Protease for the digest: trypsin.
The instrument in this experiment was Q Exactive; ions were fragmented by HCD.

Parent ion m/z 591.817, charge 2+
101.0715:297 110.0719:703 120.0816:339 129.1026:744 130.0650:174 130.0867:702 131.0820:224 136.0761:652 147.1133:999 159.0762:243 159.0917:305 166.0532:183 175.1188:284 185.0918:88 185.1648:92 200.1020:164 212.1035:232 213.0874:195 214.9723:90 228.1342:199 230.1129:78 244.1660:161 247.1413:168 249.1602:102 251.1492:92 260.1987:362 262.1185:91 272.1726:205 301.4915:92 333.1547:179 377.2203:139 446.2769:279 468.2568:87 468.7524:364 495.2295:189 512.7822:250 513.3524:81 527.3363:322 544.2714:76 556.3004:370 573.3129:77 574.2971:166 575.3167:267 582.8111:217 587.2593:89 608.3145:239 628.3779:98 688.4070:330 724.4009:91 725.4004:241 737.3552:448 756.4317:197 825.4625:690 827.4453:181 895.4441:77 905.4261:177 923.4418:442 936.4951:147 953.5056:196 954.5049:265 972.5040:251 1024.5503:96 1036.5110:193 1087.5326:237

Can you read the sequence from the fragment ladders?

The precursor has m/z 591.817 and charge 2+, which gives a neutral mass of 1181.619 Da.

The y series goes from the C-terminus, and its starting value is water plus a proton (19.018):
y1 147.1133: +128.0955 = K
y2 260.1987: +113.0854 = L/I
y3 446.2769: +186.0782 = W
y4 575.3167: +129.0398 = E
y5 688.4070: +113.0903 = L/I
y6 825.4625: +137.0555 = H
y7 953.5056: +128.0431 = Q
y8 1024.5503: +71.0447 = A
Difference between MH+ and the last y ion: 158.08 = a gap, perhaps A + S, or G + T

b ions: N-terminus first, starting mass one proton (1.007):
b2 159.0762: +158.0689 = a gap, perhaps A + S, or G + T
b3 230.1129: +71.0367 = A
b5 495.2295: +265.1166 = a gap, perhaps H + Q
b6 608.3145: +113.0850 = L/I
b7 737.3552: +129.0407 = E
b8 923.4418: +186.0866 = W
b9 1036.5110: +113.0692 = L/I
From: last b ion; to: whole peptide (MH+ - H2O); difference: 128.11 = K

Partial sequence: <158.0689>AQHLEWLK. L = Leu or Ile.

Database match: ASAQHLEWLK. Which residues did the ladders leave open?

158.0689: AS, 158.069 by calculation
The peptide's calculated mass is 1181.619 Da.

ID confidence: very high, 99%
Marked peaks:
y1 147.11
y1-H2O 129.10
imm. H 110.07
y1-NH3 130.09
y6 825.46
b7 737.36
b8 923.44
y9^2 556.30
y7-NH3^2 468.75
y2 260.20
y5 688.41
imm. W 159.09
imm. Q 101.07
y3 446.28
y4 575.32
y8^2 512.78
b2 159.08
b6 608.31
b3-H2O 212.10
a2 131.08
p-H2O^2 582.81
y7 953.51
b9 1036.51
b5 495.23
b8-H2O 905.43
internal AQ 200.10
y7-NH3 936.50
y8 1024.55
internal HL 251.15
y7-H2O^2 468.26
b3 230.11
a8 895.44